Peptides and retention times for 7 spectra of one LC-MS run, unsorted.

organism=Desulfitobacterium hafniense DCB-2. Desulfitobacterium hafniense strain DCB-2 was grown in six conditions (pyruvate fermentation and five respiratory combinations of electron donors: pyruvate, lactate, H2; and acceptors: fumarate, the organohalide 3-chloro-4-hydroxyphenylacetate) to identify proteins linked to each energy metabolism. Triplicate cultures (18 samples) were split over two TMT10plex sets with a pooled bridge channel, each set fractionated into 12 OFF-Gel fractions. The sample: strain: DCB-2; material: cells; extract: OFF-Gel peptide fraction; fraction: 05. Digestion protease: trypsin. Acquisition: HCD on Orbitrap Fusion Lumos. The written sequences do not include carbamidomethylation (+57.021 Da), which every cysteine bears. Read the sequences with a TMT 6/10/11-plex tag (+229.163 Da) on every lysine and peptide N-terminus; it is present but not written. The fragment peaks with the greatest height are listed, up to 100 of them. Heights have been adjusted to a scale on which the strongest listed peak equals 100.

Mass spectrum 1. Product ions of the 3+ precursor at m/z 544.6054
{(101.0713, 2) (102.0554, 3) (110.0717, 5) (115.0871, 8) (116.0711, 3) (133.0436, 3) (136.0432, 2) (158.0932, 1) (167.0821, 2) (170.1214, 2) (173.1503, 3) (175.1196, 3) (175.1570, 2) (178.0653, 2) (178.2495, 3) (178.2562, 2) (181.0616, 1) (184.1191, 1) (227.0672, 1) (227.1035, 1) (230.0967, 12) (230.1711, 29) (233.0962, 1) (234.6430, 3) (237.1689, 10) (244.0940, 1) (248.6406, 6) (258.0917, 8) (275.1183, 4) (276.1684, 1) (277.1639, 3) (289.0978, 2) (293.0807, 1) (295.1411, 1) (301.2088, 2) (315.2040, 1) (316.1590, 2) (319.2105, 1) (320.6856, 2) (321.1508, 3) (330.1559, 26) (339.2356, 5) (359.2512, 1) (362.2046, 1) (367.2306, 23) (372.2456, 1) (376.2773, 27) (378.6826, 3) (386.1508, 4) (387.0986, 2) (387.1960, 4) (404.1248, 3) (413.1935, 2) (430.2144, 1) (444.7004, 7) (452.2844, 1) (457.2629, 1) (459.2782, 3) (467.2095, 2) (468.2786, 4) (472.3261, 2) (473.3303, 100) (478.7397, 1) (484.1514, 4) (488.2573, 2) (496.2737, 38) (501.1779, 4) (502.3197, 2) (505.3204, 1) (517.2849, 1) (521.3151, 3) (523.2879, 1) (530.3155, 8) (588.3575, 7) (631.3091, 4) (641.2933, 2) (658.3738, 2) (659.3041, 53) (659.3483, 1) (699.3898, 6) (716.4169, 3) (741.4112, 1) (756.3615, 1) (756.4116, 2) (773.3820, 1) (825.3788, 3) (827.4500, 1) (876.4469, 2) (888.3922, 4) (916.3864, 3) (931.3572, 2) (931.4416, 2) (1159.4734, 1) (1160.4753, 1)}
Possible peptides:
#1 HEM(diox)PCQDPK, probability 0.90
Assigned peaks: 376.2773 (y1 +K), 473.3303 (y2 +P), 237.1689 (y2^2), 588.3575 (y3 +D), 716.4169 (y4 +Q), 876.4469 (y5 +C), 367.2306 (b1 +H), 184.1191 (b1^2), 496.2737 (b2 +E), 248.6406 (b2^2), 659.3041 (b3 +M(diox)), 330.1559 (b3^2), 756.3615 (b4 +P), 378.6826 (b4^2), 916.3864 (b5 +C), 1159.4734 (b7 +QD), 359.2512 (y1-NH3), 699.3898 (y4-NH3), 430.2144 (y5-NH3^2), 478.7397 (y6-NH3^2), 641.2933 (b3-H2O), 321.1508 (b3-H2O^2), 339.2356 (a1), 468.2786 (a2), 631.3091 (a3), 888.3922 (a5), 230.0967 (int PC-CO), 244.0940 (int QD), 258.0917 (int PC), 289.0978 (int CQ), 293.0807 (int EM(diox)), 386.1508 (int PCQ), 404.1248 (int CQD), 501.1779 (int PCQD), 101.0713 (imm. Q), 102.0554 (imm. E), 110.0717 (imm. H), 133.0436 (imm. C(cam)), 230.1711 (intact tag), 1160.4753 (b7 iso1)
Eluted at 46.5 min

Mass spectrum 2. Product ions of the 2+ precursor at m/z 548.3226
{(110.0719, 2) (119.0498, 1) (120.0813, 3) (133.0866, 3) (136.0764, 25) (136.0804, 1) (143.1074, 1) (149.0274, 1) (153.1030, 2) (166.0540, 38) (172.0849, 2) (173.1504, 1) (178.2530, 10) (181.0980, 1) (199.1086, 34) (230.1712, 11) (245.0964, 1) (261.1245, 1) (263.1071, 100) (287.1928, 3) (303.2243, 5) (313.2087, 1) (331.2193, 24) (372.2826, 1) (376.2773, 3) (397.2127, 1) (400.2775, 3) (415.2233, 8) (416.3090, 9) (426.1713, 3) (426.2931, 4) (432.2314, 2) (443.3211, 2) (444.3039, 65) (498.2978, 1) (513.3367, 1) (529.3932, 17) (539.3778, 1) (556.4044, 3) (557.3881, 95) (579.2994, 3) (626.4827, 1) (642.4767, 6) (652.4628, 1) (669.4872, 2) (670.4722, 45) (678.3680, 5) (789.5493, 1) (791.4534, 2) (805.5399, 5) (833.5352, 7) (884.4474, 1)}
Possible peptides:
#1 TLIIYPM(ox), probability 0.99
Assigned peaks: 166.0540 (y1 +M(ox)), 263.1071 (y2 +P), 426.1713 (y3 +Y), 331.2193 (b1 +T), 444.3039 (b2 +L), 557.3881 (b3 +I), 670.4722 (b4 +I), 833.5352 (b5 +Y), 199.1086 (y2-CH4SO), 245.0964 (y2-H2O), 426.2931 (b2-H2O), 539.3778 (b3-H2O), 652.4628 (b4-H2O), 303.2243 (a1), 416.3090 (a2), 529.3932 (a3), 642.4767 (a4), 805.5399 (a5), 261.1245 (int YP), 136.0764 (imm. Y), 230.1712 (intact tag)
Eluted at 102.8 min

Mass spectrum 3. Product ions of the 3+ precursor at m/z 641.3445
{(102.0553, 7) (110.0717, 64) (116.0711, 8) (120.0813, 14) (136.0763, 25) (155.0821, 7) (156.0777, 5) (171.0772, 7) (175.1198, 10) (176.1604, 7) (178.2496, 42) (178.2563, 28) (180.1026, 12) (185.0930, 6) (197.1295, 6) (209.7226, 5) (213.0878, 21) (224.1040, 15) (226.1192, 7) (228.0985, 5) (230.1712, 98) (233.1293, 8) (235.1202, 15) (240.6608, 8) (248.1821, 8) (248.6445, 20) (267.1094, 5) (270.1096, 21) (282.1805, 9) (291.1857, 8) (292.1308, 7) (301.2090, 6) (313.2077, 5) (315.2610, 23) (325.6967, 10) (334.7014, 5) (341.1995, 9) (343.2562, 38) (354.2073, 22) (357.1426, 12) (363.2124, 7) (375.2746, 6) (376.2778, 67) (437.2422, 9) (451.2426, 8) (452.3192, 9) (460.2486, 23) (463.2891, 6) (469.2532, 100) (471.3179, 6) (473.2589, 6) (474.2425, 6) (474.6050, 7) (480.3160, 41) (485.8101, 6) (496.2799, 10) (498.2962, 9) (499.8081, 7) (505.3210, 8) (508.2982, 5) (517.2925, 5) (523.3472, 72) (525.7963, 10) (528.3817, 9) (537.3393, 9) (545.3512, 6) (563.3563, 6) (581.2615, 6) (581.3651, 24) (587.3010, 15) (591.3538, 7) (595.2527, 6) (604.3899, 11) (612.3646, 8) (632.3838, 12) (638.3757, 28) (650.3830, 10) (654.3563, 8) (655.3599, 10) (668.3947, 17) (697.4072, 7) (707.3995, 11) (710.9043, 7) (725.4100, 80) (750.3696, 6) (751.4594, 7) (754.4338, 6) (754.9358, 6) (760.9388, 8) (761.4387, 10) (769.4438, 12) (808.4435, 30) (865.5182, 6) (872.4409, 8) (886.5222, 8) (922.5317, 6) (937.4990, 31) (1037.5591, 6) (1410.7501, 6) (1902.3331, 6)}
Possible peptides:
#1 IHTSGPDLM(ox)SDFK, probability 0.99
Assigned peaks: 376.2778 (y1 +K), 523.3472 (y2 +F), 638.3757 (y3 +D), 872.4409 (y5 +M(ox)S), 343.2562 (b1 +I), 480.3160 (b2 +H), 240.6608 (b2^2), 581.3651 (b3 +T), 291.1857 (b3^2), 668.3947 (b4 +S), 334.7014 (b4^2), 363.2124 (b5^2 +G), 937.4990 (b7 +PD), 469.2532 (b7^2), 525.7963 (b8^2 +L), 707.3995 (y4-H2O), 808.4435 (y5-CH4SO), 563.3563 (b3-H2O), 282.1805 (b3-H2O^2), 650.3830 (b4-H2O), 325.6967 (b4-H2O^2), 354.2073 (b5-H2O^2), 460.2486 (b7-H2O^2), 315.2610 (a1), 452.3192 (a2), 155.0821 (int GP), 185.0930 (int PD-CO), 213.0878 (int PD), 270.1096 (int GPD), 357.1426 (int SGPD), 110.0717 (imm. H), 120.0813 (imm. F), 230.1712 (intact tag)
Eluted at 77.5 min

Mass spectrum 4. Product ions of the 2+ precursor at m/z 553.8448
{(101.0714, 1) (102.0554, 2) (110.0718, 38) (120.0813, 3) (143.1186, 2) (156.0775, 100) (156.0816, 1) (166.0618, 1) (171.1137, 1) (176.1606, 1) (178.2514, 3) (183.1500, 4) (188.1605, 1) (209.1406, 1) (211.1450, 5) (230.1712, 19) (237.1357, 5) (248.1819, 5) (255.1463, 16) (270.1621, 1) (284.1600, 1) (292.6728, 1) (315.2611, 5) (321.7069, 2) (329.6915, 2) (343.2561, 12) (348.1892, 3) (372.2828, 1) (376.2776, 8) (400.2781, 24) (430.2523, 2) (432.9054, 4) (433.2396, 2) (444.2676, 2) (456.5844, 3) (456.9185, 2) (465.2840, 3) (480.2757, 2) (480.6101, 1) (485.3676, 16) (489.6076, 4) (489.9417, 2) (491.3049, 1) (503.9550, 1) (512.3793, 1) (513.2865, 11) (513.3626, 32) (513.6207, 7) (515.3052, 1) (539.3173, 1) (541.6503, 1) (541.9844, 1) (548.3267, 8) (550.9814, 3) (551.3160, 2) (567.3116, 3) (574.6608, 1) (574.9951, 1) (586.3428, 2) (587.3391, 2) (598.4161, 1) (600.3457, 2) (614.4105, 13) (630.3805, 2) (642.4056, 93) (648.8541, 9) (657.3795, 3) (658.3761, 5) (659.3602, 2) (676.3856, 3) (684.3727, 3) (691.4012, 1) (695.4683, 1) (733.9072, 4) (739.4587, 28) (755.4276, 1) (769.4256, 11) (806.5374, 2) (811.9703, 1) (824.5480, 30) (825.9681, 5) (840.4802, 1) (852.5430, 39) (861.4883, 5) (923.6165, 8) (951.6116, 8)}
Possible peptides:
#1 LGIEPLVH, probability 0.99
Assigned peaks: 156.0775 (y1 +H), 255.1463 (y2 +V), 465.2840 (y4 +PL), 343.2561 (b1 +L), 400.2781 (b2 +G), 513.3626 (b3 +I), 642.4056 (b4 +E), 739.4587 (b5 +P), 852.5430 (b6 +L), 951.6116 (b7 +V), 237.1357 (y2-H2O), 315.2611 (a1), 372.2828 (a2), 485.3676 (a3), 614.4105 (a4), 824.5480 (a6), 923.6165 (a7), 143.1186 (int GI-CO), 171.1137 (int GI), 183.1500 (int PL-CO), 211.1450 (int PL), 102.0554 (imm. E), 110.0718 (imm. H), 230.1712 (intact tag)
Eluted at 93.3 min

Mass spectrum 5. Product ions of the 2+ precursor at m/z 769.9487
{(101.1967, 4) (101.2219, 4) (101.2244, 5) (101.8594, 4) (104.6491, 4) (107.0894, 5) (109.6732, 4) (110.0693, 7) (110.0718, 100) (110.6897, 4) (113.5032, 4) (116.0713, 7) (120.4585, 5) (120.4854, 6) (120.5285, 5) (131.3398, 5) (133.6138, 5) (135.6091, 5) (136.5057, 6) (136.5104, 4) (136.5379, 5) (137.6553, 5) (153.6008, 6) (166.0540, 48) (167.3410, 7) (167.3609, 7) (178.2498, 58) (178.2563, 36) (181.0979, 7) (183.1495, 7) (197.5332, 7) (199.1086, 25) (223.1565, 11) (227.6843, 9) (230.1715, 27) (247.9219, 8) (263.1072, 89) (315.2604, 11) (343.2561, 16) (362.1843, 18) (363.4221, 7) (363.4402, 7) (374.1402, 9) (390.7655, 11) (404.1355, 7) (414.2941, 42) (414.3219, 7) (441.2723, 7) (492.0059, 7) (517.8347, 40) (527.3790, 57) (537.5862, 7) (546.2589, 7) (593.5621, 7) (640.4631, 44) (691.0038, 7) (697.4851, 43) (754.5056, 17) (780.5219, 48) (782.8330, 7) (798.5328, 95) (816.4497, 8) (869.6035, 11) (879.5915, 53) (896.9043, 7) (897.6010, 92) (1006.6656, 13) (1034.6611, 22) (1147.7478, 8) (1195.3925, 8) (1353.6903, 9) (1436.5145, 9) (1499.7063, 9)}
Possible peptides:
#1 LAIIGTVHIEPM(ox), probability 0.95
Assigned peaks: 166.0540 (y1 +M(ox)), 263.1072 (y2 +P), 343.2561 (b1 +L), 414.2941 (b2 +A), 527.3790 (b3 +I), 640.4631 (b4 +I), 697.4851 (b5 +G), 798.5328 (b6 +T), 897.6010 (b7 +V), 1034.6611 (b8 +H), 517.8347 (b8^2), 1147.7478 (b9 +I), 199.1086 (y2-CH4SO), 374.1402 (y3-H2O), 362.1843 (y6-H2O^2), 780.5219 (b6-H2O), 879.5915 (b7-H2O), 315.2604 (a1), 869.6035 (a7), 1006.6656 (a8), 110.0718 (imm. H), 230.1715 (intact tag)
Eluted at 104.2 min

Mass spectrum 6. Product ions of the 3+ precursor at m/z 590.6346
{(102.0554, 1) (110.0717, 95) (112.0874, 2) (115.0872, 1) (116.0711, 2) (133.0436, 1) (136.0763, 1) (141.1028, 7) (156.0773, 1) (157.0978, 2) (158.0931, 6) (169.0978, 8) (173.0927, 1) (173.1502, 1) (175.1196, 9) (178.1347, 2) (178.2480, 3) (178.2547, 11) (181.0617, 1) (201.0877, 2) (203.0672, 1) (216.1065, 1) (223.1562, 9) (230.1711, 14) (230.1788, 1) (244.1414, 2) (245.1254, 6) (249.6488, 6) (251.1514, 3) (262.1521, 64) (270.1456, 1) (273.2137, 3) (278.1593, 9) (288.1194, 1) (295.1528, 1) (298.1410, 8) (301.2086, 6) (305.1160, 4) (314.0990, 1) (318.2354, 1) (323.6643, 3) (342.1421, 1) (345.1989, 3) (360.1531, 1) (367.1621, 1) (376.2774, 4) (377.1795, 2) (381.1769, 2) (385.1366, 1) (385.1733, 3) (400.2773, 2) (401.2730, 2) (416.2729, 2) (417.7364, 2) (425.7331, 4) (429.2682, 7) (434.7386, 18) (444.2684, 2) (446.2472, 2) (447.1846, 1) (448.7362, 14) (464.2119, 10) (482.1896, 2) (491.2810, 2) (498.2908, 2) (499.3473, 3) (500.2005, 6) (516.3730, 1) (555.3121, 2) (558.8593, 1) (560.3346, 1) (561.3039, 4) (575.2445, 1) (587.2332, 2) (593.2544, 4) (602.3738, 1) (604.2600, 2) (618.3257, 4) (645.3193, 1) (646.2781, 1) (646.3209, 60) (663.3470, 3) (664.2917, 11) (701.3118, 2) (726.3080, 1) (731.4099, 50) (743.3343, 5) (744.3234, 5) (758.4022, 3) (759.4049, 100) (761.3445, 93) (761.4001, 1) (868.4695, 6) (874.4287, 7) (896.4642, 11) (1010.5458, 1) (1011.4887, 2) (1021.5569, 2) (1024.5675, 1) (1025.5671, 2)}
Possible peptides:
#1 AQCGLHIPAESDSR, probability 0.99
Assigned peaks: 175.1196 (y1 +R), 262.1521 (y2 +S), 377.1795 (y3 +D), 464.2119 (y4 +S), 593.2544 (y5 +E), 664.2917 (y6 +A), 761.3445 (y7 +P), 381.1769 (y7^2), 874.4287 (y8 +I), 1011.4887 (y9 +H), 301.2086 (b1 +A), 429.2682 (b2 +Q), 646.3209 (b4 +CG), 759.4049 (b5 +L), 896.4642 (b6 +H), 448.7362 (b6^2), 158.0931 (y1-NH3), 244.1414 (y2-H2O), 245.1254 (y2-NH3), 360.1531 (y3-NH3), 447.1846 (y4-NH3), 575.2445 (y5-H2O), 646.2781 (y6-H2O), 743.3343 (y7-H2O), 744.3234 (y7-NH3), 273.2137 (a1), 401.2730 (a2), 561.3039 (a3), 618.3257 (a4), 731.4099 (a5), 868.4695 (a6), 141.1028 (int PA-CO), 169.0978 (int PA), 173.0927 (int AE-CO), 201.0877 (int AE), 203.0672 (int SD), 223.1562 (int LH-CO), 251.1514 (int LH), 288.1194 (int AES), 298.1410 (int PAE), 385.1733 (int PAES), 500.2005 (int PAESD), 587.2332 (int PAESDS), 102.0554 (imm. E), 110.0717 (imm. H), 112.0874 (imm. R-NH3), 133.0436 (imm. C(cam)), 230.1711 (intact tag)
Eluted at 64.4 min

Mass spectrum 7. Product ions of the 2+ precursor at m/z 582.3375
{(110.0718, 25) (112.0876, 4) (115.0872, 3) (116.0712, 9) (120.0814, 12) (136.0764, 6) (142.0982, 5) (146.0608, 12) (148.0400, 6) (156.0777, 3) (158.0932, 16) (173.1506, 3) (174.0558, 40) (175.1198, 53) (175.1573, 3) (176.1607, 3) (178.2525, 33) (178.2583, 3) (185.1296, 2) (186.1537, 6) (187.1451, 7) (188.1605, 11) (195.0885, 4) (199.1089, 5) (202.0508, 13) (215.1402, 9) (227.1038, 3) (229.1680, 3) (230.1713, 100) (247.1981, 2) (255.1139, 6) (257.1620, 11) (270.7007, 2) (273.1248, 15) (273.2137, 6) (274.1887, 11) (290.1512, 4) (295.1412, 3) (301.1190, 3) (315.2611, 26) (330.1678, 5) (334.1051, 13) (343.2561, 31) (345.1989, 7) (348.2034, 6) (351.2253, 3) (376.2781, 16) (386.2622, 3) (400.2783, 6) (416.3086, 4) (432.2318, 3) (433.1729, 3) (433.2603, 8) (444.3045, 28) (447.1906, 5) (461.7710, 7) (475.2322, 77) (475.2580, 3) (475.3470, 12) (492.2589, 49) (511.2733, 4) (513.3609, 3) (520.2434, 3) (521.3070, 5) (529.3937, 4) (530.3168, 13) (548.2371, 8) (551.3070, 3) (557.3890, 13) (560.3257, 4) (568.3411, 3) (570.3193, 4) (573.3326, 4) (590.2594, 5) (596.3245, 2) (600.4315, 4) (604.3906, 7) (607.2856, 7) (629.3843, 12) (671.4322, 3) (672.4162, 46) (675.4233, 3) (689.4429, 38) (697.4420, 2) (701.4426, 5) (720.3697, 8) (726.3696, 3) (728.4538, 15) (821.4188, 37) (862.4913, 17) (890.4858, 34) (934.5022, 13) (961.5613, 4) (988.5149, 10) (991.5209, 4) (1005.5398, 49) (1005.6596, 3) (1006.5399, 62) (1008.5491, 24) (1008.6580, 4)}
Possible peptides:
#1 ITIDW(diox)VR, probability 0.90
Assigned peaks: 175.1198 (y1 +R), 274.1887 (y2 +V), 492.2589 (y3 +W(diox)), 607.2856 (y4 +D), 720.3697 (y5 +I), 821.4188 (y6 +T), 343.2561 (b1 +I), 444.3045 (b2 +T), 557.3890 (b3 +I), 672.4162 (b4 +D), 890.4858 (b5 +W(diox)), 158.0932 (y1-NH3), 257.1620 (y2-NH3), 475.2322 (y3-NH3), 590.2594 (y4-NH3), 295.1412 (y4-H2O^2), 315.2611 (a1), 416.3086 (a2), 529.3937 (a3), 862.4913 (a5), 573.3326 (parent-H2O^2), 330.1678 (int TID), 433.1729 (int DW(diox)V), 447.1906 (int IDW(diox)), 548.2371 (int TIDW(diox)), 112.0876 (imm. R-NH3), 230.1713 (intact tag)
Eluted at 90.3 min